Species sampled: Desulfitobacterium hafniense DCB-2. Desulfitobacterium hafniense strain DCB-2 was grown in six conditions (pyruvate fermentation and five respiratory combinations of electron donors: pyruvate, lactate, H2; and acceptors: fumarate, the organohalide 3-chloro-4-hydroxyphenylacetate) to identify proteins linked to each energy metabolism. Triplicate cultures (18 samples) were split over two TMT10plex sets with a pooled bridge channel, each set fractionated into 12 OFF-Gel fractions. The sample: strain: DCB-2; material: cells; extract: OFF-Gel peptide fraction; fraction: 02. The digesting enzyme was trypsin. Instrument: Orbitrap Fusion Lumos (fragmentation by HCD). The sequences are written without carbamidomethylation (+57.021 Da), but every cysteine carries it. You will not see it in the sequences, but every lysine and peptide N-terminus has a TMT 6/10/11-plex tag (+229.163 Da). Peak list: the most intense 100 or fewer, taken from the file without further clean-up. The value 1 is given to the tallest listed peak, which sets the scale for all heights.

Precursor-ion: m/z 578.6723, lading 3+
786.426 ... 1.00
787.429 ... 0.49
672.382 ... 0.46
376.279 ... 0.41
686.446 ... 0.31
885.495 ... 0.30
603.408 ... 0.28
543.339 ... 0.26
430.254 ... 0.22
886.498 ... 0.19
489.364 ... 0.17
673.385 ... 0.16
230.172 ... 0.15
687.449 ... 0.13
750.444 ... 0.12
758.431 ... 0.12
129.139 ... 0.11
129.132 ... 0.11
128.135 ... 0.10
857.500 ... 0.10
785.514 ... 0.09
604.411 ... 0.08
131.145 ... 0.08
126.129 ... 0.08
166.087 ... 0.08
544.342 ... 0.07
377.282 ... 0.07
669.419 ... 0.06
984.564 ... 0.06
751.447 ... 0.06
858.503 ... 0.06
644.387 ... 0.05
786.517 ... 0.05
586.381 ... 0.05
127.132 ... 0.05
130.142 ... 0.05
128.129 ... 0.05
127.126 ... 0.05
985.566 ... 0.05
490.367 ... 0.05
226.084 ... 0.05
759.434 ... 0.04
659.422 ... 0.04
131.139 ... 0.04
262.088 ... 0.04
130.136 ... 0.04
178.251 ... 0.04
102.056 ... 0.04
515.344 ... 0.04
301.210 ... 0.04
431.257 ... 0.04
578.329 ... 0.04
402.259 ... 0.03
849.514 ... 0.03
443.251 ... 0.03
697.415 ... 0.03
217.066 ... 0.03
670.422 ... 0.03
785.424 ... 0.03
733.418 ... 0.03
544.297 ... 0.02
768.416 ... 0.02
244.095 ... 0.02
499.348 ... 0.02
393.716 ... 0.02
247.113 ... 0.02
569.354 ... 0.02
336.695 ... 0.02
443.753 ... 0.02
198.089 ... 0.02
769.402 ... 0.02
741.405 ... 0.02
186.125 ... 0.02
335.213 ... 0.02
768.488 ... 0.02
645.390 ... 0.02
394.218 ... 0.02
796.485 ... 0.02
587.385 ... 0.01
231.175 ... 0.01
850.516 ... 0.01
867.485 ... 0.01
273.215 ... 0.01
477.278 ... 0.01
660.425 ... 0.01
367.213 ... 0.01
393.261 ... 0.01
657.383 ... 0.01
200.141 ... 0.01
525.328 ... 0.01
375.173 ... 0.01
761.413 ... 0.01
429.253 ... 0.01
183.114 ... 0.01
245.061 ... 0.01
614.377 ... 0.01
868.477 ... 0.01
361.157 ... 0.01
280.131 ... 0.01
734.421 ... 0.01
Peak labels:
y(1)	376.279
y(2)	489.364
y(3)	603.408
y(4)	750.444
y(5)	849.514
b(1)	301.210
b(2)	430.254
b(3)	543.339
b(4)	672.382
b(5)	786.426
b(6)	885.495
b(7)	984.564
y(3)-NH3	586.381
y(4)-CH4SO	686.446
y(4)-NH3	733.418
y(4)-NH3++	367.213
y(5)-CH4SO	785.514
b(3)-H2O	525.328
b(5)-H2O	768.416
b(5)-NH3	769.402
b(6)-H2O	867.485
a(1)	273.215
a(2)	402.259
a(3)	515.344
a(4)	644.387
a(5)	758.431
a(6)	857.500
internal EN-H2O	226.084
internal EN	244.095
internal VM[+15.9949]	247.113
internal M[+15.9949]N	262.088
internal VM[+15.9949]N	361.157
internal M[+15.9949]NL	375.173
imm E	102.056
cleaved tag	230.172
reporter ion	126.129
reporter ion	127.126
reporter ion	127.132
reporter ion	128.129
reporter ion	128.135
reporter ion	129.132
reporter ion	129.139
reporter ion	130.136
reporter ion	130.142
reporter ion	131.139
reporter ion	131.145
cleaved tag isotope	231.175
y(1) isotope	377.282
b(2) isotope	431.257
y(2) isotope	490.367
b(3) isotope	544.342
y(3)-NH3 isotope	587.385
y(3) isotope	604.411
a(4) isotope	645.390
b(4) isotope	673.385
y(4)-CH4SO isotope	687.449
y(4)-NH3 isotope	734.421
y(4) isotope	751.447
a(5) isotope	759.434
y(5)-CH4SO isotope	786.517
b(5) isotope	787.429
y(5) isotope	850.516
a(6) isotope	858.503
b(6) isotope	886.498
b(7) isotope	985.566
Proposed peptide: AELENVVM[+15.9949]NLK
Reliability: confident, 99%
Calculated monoisotopic mass: 1732.9799 Da
Bonds covered: 10 of 10
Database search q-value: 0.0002
Protein's organism: Desulfitobacterium hafniense